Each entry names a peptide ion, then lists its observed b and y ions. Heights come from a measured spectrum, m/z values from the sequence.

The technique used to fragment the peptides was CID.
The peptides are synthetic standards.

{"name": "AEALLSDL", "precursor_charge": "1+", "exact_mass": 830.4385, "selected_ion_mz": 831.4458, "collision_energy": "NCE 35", "peak_list": [[247.129,3.0,"y2"],[272.124,10.0,"b3"],[334.161,3.0,"y3"],[385.208,29.0,"b4"],[447.245,23.0,"y4"],[498.292,77.0,"b5"],[560.329,19.0,"y5"],[585.324,47.0,"b6"],[631.366,20.0,"y6"],[700.351,100.0,"b7"]]}

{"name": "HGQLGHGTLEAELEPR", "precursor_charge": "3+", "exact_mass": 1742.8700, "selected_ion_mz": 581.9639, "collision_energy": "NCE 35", "peak_list": [[175.119,3.4,"y1"],[195.088,4.5,"b2"],[272.172,67.0,"y2"],[315.659,17.0,"b6++"],[323.146,3.4,"b3"],[344.170,15.9,"b7++"],[394.694,26.1,"b8++"],[401.214,17.0,"y3"],[422.214,1.1,"y7++"],[436.230,4.5,"b4"],[451.236,28.4,"b9++"],[478.756,3.4,"y8++"],[493.252,13.6,"b5"],[514.298,31.8,"y4"],[515.757,55.7,"b10++"],[529.280,1.1,"y9++"],[551.275,30.7,"b11++"],[615.797,61.4,"b12++"],[626.320,5.7,"y11++"],[630.311,11.4,"b6"],[643.341,29.5,"y5"],[654.831,3.4,"y12++"],[672.339,38.6,"b13++"],[687.332,2.3,"b7"],[711.373,3.4,"y13++"],[714.378,56.8,"y6"],[736.860,100.0,"b14++"],[775.402,5.7,"y14++"],[788.380,3.4,"b8"],[803.913,34.1,"y15++"],[843.421,40.9,"y7"],[901.464,3.4,"b9"],[956.505,18.2,"y8"],[1030.506,2.3,"b10"],[1057.552,6.8,"y9"],[1114.574,8.0,"y10"]]}

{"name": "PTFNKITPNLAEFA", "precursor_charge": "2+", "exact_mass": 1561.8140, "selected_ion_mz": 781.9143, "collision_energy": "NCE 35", "peak_list": [[237.123,5.0,"y2"],[366.166,3.0,"y3"],[437.203,4.0,"y4"],[460.219,4.0,"b4"],[507.274,3.0,"b9++"],[550.287,4.0,"y5"],[563.816,9.0,"b10++"],[588.314,16.0,"b5"],[599.335,11.0,"b11++"],[609.330,3.0,"y11++"],[664.330,100.0,"y6"],[682.864,17.0,"y12++"],[701.398,43.0,"b6"],[733.388,3.0,"y13++"],[737.390,98.0,"b13++"],[761.383,90.0,"y7"],[802.446,86.0,"b7"],[862.430,34.0,"y8"],[899.499,2.0,"b8"],[975.515,6.0,"y9"],[1013.541,7.0,"b9"],[1103.609,3.0,"y10"],[1126.625,28.0,"b10"],[1197.663,26.0,"b11"],[1217.652,4.0,"y11"],[1326.705,13.0,"b12"],[1364.721,6.0,"y12"]]}

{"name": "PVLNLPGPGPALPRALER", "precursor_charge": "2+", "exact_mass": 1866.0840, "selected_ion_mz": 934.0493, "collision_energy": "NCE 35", "peak_list": [[310.213,7.3,"b3"],[417.246,3.6,"y3"],[424.255,36.4,"b4"],[488.283,12.7,"y4"],[537.340,27.3,"b5"],[588.846,7.3,"y11++"],[617.357,7.3,"y12++"],[634.392,3.6,"b6"],[644.384,3.6,"y5"],[665.883,56.3,"y13++"],[691.414,5.5,"b7"],[722.425,47.3,"y14++"],[725.930,12.7,"b15++"],[741.437,18.2,"y6"],[779.447,23.6,"y15++"],[782.472,1.8,"b16++"],[788.466,1.8,"b8"],[835.989,36.4,"y16++"],[845.488,3.6,"b9"],[846.993,3.6,"b17++"],[854.521,9.1,"y7"],[885.523,14.6,"y17++"],[925.558,100.0,"y8"],[1013.578,3.6,"b11"],[1022.611,9.1,"y9"],[1079.632,3.6,"y10"],[1126.662,10.9,"b12"],[1176.685,18.2,"y11"],[1233.706,9.1,"y12"],[1330.759,63.6,"y13"],[1379.816,10.9,"b14"],[1443.843,3.6,"y14"],[1450.853,3.6,"b15"],[1557.886,1.8,"y15"],[1563.937,3.6,"b16"],[1692.979,78.2,"b17"]]}

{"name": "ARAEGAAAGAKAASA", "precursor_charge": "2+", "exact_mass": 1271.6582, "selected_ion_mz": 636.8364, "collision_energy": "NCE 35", "peak_list": [[228.146,3.0,"b2"],[299.183,2.0,"b3"],[323.680,1.0,"y8++"],[378.193,2.0,"b9++"],[394.717,2.0,"y10++"],[413.712,1.0,"b10++"],[428.225,20.0,"b4"],[477.759,56.0,"b11++"],[485.247,5.0,"b5"],[487.749,2.0,"y12++"],[513.278,60.0,"b12++"],[518.293,10.0,"y6"],[548.797,3.0,"b13++"],[556.284,43.0,"b6"],[575.315,2.0,"y7"],[592.313,48.0,"b14++"],[601.318,18.0,"y14++"],[627.321,38.0,"b7"],[646.352,3.0,"y8"],[717.389,4.0,"y9"],[755.379,100.0,"b9"],[788.426,2.0,"y10"],[826.417,2.0,"b10"],[845.448,11.0,"y11"],[954.512,11.0,"b11"],[974.490,1.0,"y12"],[1025.549,6.0,"b12"],[1045.527,5.0,"y13"]]}

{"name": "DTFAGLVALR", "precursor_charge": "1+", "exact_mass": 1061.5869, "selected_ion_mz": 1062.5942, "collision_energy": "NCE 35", "peak_list": [[458.309,1.0,"y4"],[492.209,1.0,"b5"],[571.393,4.0,"y5"],[605.293,4.0,"b6"],[628.414,3.0,"y6"],[699.451,1.0,"y7"],[704.361,3.0,"b7"],[775.398,3.0,"b8"],[846.520,4.0,"y8"],[947.567,100.0,"y9"]]}

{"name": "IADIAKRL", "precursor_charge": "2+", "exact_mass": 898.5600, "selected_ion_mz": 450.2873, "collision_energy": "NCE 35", "peak_list": [[185.128,9.0,"b2"],[288.203,6.0,"y2"],[300.155,28.0,"b3"],[358.227,52.0,"y6++"],[384.740,20.0,"b7++"],[393.745,100.0,"y7++"],[413.239,6.0,"b4"],[416.298,14.0,"y3"],[484.277,3.0,"b5"],[487.335,39.0,"y4"],[600.419,16.0,"y5"],[715.446,32.0,"y6"],[786.483,8.0,"y7"]]}

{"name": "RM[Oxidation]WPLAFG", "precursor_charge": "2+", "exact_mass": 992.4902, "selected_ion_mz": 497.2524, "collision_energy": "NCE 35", "peak_list": [[223.108,16.0,"y2"],[294.145,3.0,"y3"],[386.202,4.0,"b6++"],[459.736,100.0,"b7++"],[490.223,3.0,"b3"],[504.282,2.0,"y5"],[700.360,5.0,"b5"],[771.397,30.0,"b6"]]}

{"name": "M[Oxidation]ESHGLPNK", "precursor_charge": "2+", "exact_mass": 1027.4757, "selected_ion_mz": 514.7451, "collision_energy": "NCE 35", "peak_list": [[261.156,8.3,"y2"],[277.085,8.3,"b2"],[333.190,4.2,"y6++"],[358.208,79.2,"y3"],[364.117,8.3,"b3"],[376.706,16.7,"y7++"],[441.692,4.2,"b8++"],[471.293,12.5,"y4"],[501.176,20.8,"b4"],[528.314,25.0,"y5"],[558.198,12.5,"b5"],[665.373,16.7,"y6"],[671.282,100.0,"b6"],[752.405,29.2,"y7"],[768.334,8.3,"b7"],[881.448,4.2,"y8"],[882.377,16.7,"b8"]]}

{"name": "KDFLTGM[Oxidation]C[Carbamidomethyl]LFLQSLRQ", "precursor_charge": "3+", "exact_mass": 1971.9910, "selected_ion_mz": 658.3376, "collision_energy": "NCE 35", "peak_list": [[303.178,7.0,"y2"],[316.180,2.0,"y5++"],[372.722,4.0,"y6++"],[416.262,9.0,"y3"],[446.256,3.0,"y7++"],[485.212,3.0,"b8++"],[503.294,21.0,"y4"],[504.282,10.0,"b4"],[541.754,7.0,"b9++"],[582.813,3.0,"y9++"],[605.329,4.0,"b5"],[615.288,16.0,"b10++"],[631.352,27.0,"y5"],[662.351,2.0,"b6"],[671.830,10.0,"b11++"],[684.842,3.0,"y11++"],[735.860,24.0,"b12++"],[744.436,17.0,"y6"],[779.376,11.0,"b13++"],[809.386,3.0,"b7"],[835.918,10.0,"b14++"],[891.505,11.0,"y7"],[913.968,100.0,"b15++"],[922.955,2.0,"y15++"],[969.417,2.0,"b8"],[1082.501,3.0,"b9"],[1229.569,3.0,"b10"],[1342.653,2.0,"b11"]]}

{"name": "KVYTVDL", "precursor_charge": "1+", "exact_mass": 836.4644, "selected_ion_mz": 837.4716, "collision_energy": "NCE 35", "peak_list": [[247.129,5.0,"y2"],[346.197,28.0,"y3"],[391.234,15.0,"b3"],[447.245,7.0,"y4"],[492.282,10.0,"b4"],[591.350,100.0,"b5"],[610.308,20.0,"y5"],[706.377,90.0,"b6"],[709.377,6.0,"y6"]]}

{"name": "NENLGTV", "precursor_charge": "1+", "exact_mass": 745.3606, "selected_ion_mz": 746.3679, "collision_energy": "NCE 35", "peak_list": [[244.093,23.0,"b2"],[276.155,1.0,"y3"],[358.136,32.0,"b3"],[389.239,3.0,"y4"],[471.220,88.0,"b4"],[503.282,21.0,"y5"],[528.241,26.0,"b5"],[629.289,100.0,"b6"],[632.325,2.0,"y6"]]}

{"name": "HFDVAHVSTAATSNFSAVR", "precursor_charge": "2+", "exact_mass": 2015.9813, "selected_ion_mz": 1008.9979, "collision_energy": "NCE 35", "peak_list": [[400.162,5.1,"b3"],[497.741,1.7,"b9++"],[499.230,10.2,"b4"],[562.788,5.1,"y11++"],[570.267,15.3,"b5"],[579.325,5.1,"y5"],[662.818,6.8,"b13++"],[693.368,5.1,"y6"],[707.326,23.7,"b6"],[724.368,1.7,"y14++"],[780.400,6.8,"y7"],[806.394,47.5,"b7"],[809.421,3.4,"y16++"],[836.889,3.4,"b16++"],[866.934,11.9,"y17++"],[881.448,11.9,"y8"],[893.426,5.1,"b8"],[940.469,11.9,"y18++"],[952.485,15.3,"y9"],[994.474,3.4,"b9"],[1023.522,13.6,"y10"],[1065.511,6.8,"b10"],[1124.569,15.3,"y11"],[1136.548,8.5,"b11"],[1211.601,100.0,"y12"],[1237.596,3.4,"b12"],[1310.670,42.4,"y13"],[1324.628,1.7,"b13"],[1447.729,42.4,"y14"],[1518.766,28.8,"y15"],[1585.739,3.4,"b15"],[1617.834,11.9,"y16"],[1732.861,10.2,"y17"],[1842.877,5.1,"b18"]]}